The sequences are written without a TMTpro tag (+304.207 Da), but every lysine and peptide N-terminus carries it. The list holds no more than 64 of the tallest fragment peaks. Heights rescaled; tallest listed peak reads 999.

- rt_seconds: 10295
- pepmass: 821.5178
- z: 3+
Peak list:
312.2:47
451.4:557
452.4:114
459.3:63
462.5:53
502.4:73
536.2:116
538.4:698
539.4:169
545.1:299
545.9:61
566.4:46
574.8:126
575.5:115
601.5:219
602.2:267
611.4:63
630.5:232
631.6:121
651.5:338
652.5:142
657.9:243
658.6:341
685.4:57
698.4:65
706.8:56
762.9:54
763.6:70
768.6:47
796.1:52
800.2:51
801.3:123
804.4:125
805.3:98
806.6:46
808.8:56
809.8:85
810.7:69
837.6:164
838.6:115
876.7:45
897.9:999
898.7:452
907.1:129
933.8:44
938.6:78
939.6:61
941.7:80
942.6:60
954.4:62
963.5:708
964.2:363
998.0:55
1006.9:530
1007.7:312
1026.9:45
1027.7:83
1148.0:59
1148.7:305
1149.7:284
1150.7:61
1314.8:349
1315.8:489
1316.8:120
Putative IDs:
- LIVPTIM[Oxidation]LLPLTWLSK: 99%
Mods: oxidation on M7
Theoretical neutral mass: 2461.5243 Da
Mass error: +2.9 ppm
Matched intensity: 54%
Cleavages seen: 10 of 15
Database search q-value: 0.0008
Protein match: NADH-ubiquinone oxidoreductase chain 4 (MT-ND4, P03905)
Protein's organism: Homo sapiens
Measured neutral mass: 2461.532 Da
Annotated peaks:
y1	451.4
y1 M+1	452.4
y2	538.4
y2 M+1	539.4
b7++	545.1
b8++	601.5
b3	630.5
y3	651.5
y3 M+1	652.5
b9++	657.9
y4	837.6
b13-H2O++	897.9
y5	938.6
b6	941.7
b6 M+1	942.6
b14++	963.5
b15++	1006.9
y7	1148.7
b9	1314.8

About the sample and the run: Sample species: Homo sapiens. Experimental condition: strain: HEK293T; material: cultured cells; extract: AHA-labelled newly synthesized proteins, streptavidin enrichment. Enzyme: trypsin. The fragmentation method was CID, and the measurements were made on Orbitrap Fusion Lumos. Fragment masses are of low resolution, good to about 0.5 m/z.